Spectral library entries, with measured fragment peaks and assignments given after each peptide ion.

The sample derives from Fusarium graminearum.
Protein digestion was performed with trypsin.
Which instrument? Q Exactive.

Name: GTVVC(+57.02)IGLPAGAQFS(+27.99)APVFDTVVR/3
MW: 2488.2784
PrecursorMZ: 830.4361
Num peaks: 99
175.119 9 y1
178.053 2
180.077 2
197.129 6 int. PV
198.296 2
199.144 4 int. VV
200.104 6 int. AQ
201.125 2 int. TV
208.070 2
217.098 5
222.193 2
226.119 10 int. PAG
226.458 2
240.135 20 b3-H2O
243.145 2
246.127 5 int. C(+57.02)I-CO
248.139 2
257.125 4 int. GAQ
257.161 3 y2-NH3
258.146 11 b3
260.107 8 int. VC(+57.02)
267.116 3
269.162 8
274.123 5 int. C(+57.02)I
297.156 11 int. PAGA
314.183 11
328.164 3 int. AGAQ
329.217 3 a4
331.144 10 int. C(+57.02)IG
331.201 3
339.113 2
354.177 3
357.214 6 b4
359.175 4 int. VVC(+57.02)
373.190 3 int. VC(+57.02)I
373.256 3 y3
385.188 3
400.165 4
416.236 3
418.176 5
418.228 6
422.238 4
425.216 22 int. PAGAQ
430.438 2
440.250 2
444.227 3 int. C(+57.02)IGL
459.226 3 int. PVFD
466.763 8 y8(2+)
474.305 29 y4
494.263 3
499.233 4 b5-H2O
513.253 7
543.293 3
556.257 3
570.276 4
572.287 7 int. PAGAQF
573.300 5
589.334 14 y5
592.352 4
612.316 6 b6-H2O
627.299 3
630.330 5 b6
641.315 7
669.343 4 b7-H2O
683.358 3
687.342 3 b7
688.355 4 y12-H2O(2+)
688.856 5 y12-NH3(2+)
712.341 4
713.358 4
736.399 36 y6
740.404 4
772.434 3
782.425 13 b8-H2O
800.431 6 b8
835.471 9 y7
845.433 20 y16(2+)
868.417 3
877.423 3
915.506 4 y8-NH3
932.523 100 y8
1003.564 18 y9
1025.537 4 b11
1096.596 4 b12
1100.575 8 y10-H2O
1118.585 47 y10
1219.657 8
1220.642 6
1225.630 3
1265.661 41 y11
1276.868 3
1376.695 4 y12-NH3
1393.724 11 y12
1465.737 4
1521.765 8 y14
1522.792 6
1523.754 4
1559.780 3
1689.869 7 y16
Est. probability: 90%

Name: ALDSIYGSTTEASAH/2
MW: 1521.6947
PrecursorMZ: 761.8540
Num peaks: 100
110.072 17 Imm-H
129.103 7
136.076 23 Imm-Y
156.077 47 y1
157.134 62 a2
173.129 10 int. SI-CO
175.072 2 int. DS-CO
175.120 3
178.053 3
183.113 3 int. SI-H2O
185.056 3 int. DS-H2O
185.092 2
185.129 60 b2
199.143 2
201.124 6 int. SI
203.067 22 int. DS
207.113 3
209.105 2 y2-H2O
210.025 3
212.103 2
225.196 8
227.115 17 y2
229.119 7 int. LD
235.108 6
237.123 4
253.191 10
254.150 8
256.094 4
270.147 7
272.161 3 a3
288.156 4
297.155 3
298.140 33 int. LDS-H2O
300.156 31 b3
302.135 4 int. TEA
314.146 28 y3
316.152 20 int. LDS
326.134 3
329.150 3
342.168 6
344.147 4
346.176 3 int. SIY-H2O
359.193 5 a4
364.189 3 int. SIY
368.218 7
369.178 73 b4-H2O
385.184 27 y4
387.188 49 b4
403.192 3
411.224 3
437.243 4
440.177 3
454.203 2
454.267 18
455.249 7
458.187 4
461.205 2
463.220 4
472.278 16 a5
482.262 14 b5-H2O
487.219 3
496.217 4 y5-H2O
500.272 5 b5
505.228 2
511.216 4
514.227 12 y5
522.264 3
529.225 3
532.241 4
541.230 2
547.242 3
550.253 3
598.245 5
615.275 15 y6
616.264 6
618.544 4
639.263 2
640.343 3
651.280 3
669.286 5
687.291 6
710.308 3
716.323 15 y7
779.322 5
797.325 3
803.354 17 y8
805.447 3
824.357 5
832.350 4
842.364 8 y9-H2O
850.357 6
860.376 65 y9
868.369 5
987.414 5
1005.431 12 y10-H2O
1023.440 100 y10
1136.527 9 y11
1175.587 3
1223.552 8 y12
1338.578 8 y13
Est. probability: 99%

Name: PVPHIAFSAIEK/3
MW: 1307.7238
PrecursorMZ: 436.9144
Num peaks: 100
92.282 7
102.056 15 Imm-E
110.072 36 Imm-H
120.081 94 Imm-F
129.103 36 y1-H2O
130.087 29 y1-NH3
136.076 5
138.066 3
147.113 28 y1
157.134 10 int. IA-CO
159.077 4 int. SA
159.091 3
162.103 7
166.062 28
166.086 4
169.134 96 a2
173.092 3
175.119 21
177.103 100
178.134 3
185.129 8 int. IA
191.119 5 int. AF-CO
197.129 25 b2
202.127 24
205.098 40
207.125 42 int. PH-CO
209.104 3
211.144 4
215.140 4 int. IE-CO
216.125 19 b4(2+)
219.113 7 int. AF
223.156 12 int. HI-CO
235.120 97 int. PH
240.134 11
240.170 3
243.134 5 int. IE
251.151 6 int. HI
258.146 33 y2-H2O
258.669 7
268.165 4
272.162 6 int. SAI
272.667 17 b5(2+)
276.131 4
276.158 23 y2
280.143 5
288.135 18 int. AFS-H2O
289.167 3
294.184 6 b3
306.146 11 int. AFS
308.185 7 b6(2+)
316.179 3
325.187 3
326.711 5
334.187 6 int. VPH
343.199 3
348.203 12 int. PHI
350.185 7
351.207 3
359.172 19
368.231 16
377.184 14 int. AFSA
385.257 51
389.239 13 y3
391.238 4
401.200 4
403.246 14 a4
416.232 8 b8-H2O(2+)
419.238 8 int. PHIA
428.758 3
431.241 63 b4
460.277 9 y4
462.274 3
472.252 5
477.777 5
478.286 3
490.267 8
498.340 22
508.286 16 y9(2+)
544.326 4 b5
547.311 24 y5
551.314 4
556.810 9 y10(2+)
565.292 3
566.308 6 int. PHIAF
599.389 51
615.360 4 b6
627.325 5
652.418 14
653.342 4 int. PHIAFS
670.427 75
694.379 28 y6
703.050 3
706.366 6
724.376 10
765.416 40 y7
831.451 3 b8-H2O
878.500 21 y8
902.496 3 b9-H2O
920.492 4
1015.550 5 y9
Est. probability: 99%

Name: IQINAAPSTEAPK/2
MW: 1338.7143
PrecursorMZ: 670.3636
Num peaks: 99
101.072 4 Imm-Q
110.073 1
116.072 1
118.873 1
121.138 1
129.103 5 y1-H2O
131.118 42
143.196 1
147.113 5 y1
166.087 2
169.098 3 int. AP
169.134 2
183.114 1
185.094 2 int. PS
186.088 4 int. NA
196.145 2
197.129 4
208.098 6
214.155 13 a2
224.139 2 b2-H2O
225.124 21 b2-NH3
226.156 4 y2-H2O
228.135 7 int. IN
230.114 2
242.150 100 b2
244.166 24 y2
250.119 2
252.135 4
256.131 2 int. APS
257.125 5 int. NAA
268.130 5 int. PST-H2O
268.167 3
270.145 3
282.143 1
284.125 2 int. TEA-H2O
286.142 1 int. PST
299.173 9 int. INA
302.136 2 int. TEA
313.190 2
315.203 12 y3
325.187 5
338.183 4
339.166 11
353.183 3
355.236 8 b3
356.193 3 int. QIN
365.189 2 y7(2+)
370.209 6 int. INAA
382.209 2
397.173 3
409.219 2
410.205 9
415.183 10 int. PSTE
426.240 2 y4-H2O
427.233 3 int. QINA
436.220 2
442.194 1
444.245 4 y4
450.199 4
452.253 3 b4-NH3
458.224 5
468.211 6
469.279 2 b4
480.257 3
481.239 2
486.220 21 int. PSTEA
498.265 5
521.268 2
529.267 3
533.269 2
539.249 2
540.313 3 b5
545.292 3 y5
557.258 7
600.302 2
604.820 7 y12-H2O(2+)
628.292 2
632.326 3 y6
656.408 2
711.375 2 y7-H2O
725.309 4
729.380 75 y7
740.361 2
742.343 4
784.379 3
800.418 30 y8
810.398 2
837.416 2
838.408 2
855.422 4
871.454 26 y9
968.466 5 y10-NH3
985.498 43 y10
996.464 2
1080.565 2 y11-H2O
1081.557 4 y11-NH3
1098.584 49 y11
1209.605 4 y12-NH3
1237.601 2
Est. probability: 99%